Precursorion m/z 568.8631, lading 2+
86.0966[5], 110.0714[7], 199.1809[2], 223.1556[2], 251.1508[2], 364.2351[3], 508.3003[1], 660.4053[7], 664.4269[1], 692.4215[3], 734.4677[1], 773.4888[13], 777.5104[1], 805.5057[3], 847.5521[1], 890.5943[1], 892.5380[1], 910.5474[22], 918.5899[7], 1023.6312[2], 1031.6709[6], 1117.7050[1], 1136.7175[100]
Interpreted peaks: imm(L/I) = 86.0966; imm(H) = 110.0714; a2 = 199.1809; b3 = 364.2351; internal HLTR = 508.3003; y6 = 660.4053; b6 = 734.4677; y7 = 773.4888; b7 = 847.5521; a8 = 890.5943; y8-H2O = 892.5380; y8 = 910.5474; b8 = 918.5899; y9 = 1023.6312; b9 = 1031.6709; p = 1136.7175
Best hit: LLHLTRLALS - 99%
PTMs: none
Chemical formula: C52H93N15O13
Calculated monoisotopic mass: 1135.7077 Da
Precursor error: +3.4 ppm
Explained intensity: 93%
Backbone bonds with an ion: 8 of 9
Protein: CCN family member 1 (CCN1, O00622)
Residues: 15-24
Observed mass: 1135.712 Da

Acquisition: The origin of the sample is Homo sapiens. Sample details: run type: fraction series; strain: SK-N-MC expressing HLA-A*02:01; material: cells; health: Ewing sarcoma; treatment: untreated; extract: HLA class I peptides (bb7.2 immunoprecipitation); fraction: 6. The spectra come from peptides that were not subjected to protease digestion. The experiment used Orbitrap Fusion as its mass spectrometer.